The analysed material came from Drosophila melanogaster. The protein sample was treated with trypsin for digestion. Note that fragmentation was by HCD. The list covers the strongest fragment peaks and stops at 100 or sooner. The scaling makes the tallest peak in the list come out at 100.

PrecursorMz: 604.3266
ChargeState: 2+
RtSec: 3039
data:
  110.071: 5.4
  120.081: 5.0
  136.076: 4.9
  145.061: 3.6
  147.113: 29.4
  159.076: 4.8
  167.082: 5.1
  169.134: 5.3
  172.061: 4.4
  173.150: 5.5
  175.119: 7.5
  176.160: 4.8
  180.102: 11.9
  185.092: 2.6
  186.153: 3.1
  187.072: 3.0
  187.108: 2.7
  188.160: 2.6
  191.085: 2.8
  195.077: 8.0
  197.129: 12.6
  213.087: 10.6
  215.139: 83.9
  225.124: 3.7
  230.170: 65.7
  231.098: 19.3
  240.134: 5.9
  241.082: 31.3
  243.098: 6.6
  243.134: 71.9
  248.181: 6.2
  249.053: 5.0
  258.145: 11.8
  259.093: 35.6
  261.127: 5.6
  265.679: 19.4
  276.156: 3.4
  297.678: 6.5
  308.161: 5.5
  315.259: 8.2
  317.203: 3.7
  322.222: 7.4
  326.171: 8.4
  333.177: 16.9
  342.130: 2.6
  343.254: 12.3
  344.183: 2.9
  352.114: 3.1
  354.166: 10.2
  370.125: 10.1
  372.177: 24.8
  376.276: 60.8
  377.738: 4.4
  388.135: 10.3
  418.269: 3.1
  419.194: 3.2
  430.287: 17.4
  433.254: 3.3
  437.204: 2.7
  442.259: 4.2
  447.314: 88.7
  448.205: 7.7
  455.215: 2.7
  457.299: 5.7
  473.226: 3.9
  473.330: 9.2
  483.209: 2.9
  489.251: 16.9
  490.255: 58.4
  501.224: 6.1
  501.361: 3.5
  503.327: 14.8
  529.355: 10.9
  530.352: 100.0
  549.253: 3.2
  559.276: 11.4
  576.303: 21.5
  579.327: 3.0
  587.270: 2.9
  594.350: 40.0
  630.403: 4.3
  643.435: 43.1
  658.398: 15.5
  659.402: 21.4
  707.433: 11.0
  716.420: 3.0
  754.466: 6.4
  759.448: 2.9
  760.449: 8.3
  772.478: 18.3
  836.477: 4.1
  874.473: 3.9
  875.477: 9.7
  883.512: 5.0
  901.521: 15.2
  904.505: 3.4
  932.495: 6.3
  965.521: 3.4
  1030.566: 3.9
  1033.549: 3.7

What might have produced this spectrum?
* LEEEIM[Oxidation]AK[TMT6plex] (99%)

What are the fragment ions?
215.139 is a2, 225.124 is b2-H2O, 230.170 is whole tag, 243.134 is b2, 344.183 is a3, 354.166 is b3-H2O, 370.125 is internal-EEE-H2O, 372.177 is b3, 376.276 is y1, 388.135 is internal-EEE, 430.287 is y2-NH3, 447.314 is y2, 473.226 is a4, 483.209 is b4-H2O, 501.224 is b4, 530.352 is y3-CH4SO, 594.350 is y3, 643.435 is y4-CH4SO, 707.433 is y4, 772.478 is y5-CH4SO, 836.477 is y5, 901.521 is y6-CH4SO, 965.521 is y6, 1030.566 is y7-CH4SO